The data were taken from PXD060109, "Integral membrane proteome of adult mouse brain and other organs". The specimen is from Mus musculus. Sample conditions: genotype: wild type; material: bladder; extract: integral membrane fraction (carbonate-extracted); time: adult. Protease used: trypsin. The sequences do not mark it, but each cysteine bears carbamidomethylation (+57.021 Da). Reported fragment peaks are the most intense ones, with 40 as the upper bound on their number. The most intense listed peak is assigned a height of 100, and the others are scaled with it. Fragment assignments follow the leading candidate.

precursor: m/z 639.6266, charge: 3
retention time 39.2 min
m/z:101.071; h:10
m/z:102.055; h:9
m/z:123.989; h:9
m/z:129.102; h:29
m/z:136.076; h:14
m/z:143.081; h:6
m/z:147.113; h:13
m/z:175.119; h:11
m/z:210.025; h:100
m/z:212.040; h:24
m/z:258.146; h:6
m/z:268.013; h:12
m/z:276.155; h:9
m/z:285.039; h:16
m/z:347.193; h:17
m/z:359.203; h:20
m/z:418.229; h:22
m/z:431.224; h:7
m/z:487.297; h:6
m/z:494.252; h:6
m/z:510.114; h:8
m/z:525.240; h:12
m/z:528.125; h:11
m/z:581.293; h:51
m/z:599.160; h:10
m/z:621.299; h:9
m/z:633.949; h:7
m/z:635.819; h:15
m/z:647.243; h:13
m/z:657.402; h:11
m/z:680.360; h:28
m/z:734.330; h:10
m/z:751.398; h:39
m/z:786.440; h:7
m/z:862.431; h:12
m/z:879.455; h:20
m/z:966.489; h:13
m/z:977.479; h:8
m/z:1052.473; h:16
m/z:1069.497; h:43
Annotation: 102.055: imm. E, 175.119: y1, 359.203: y3, 487.297: y4, 633.949: prec-NH3+++, 635.819: y11++, 647.243: b5, 657.402: y6, 786.440: y7
Best match: KCNEDPEEEEGLKPSR
Estimated probability: 0.90
PTMs: only the fixed ones; Calculated monoisotopic mass: 1915.8582 Da; Mass error: -0.1 ppm; Share of listed intensity explained: 14%; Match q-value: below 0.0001; Observed mass: 1915.858 Da; Residues the ladder does not order: K1-D5, P6-E9, G11-L12, P14-S15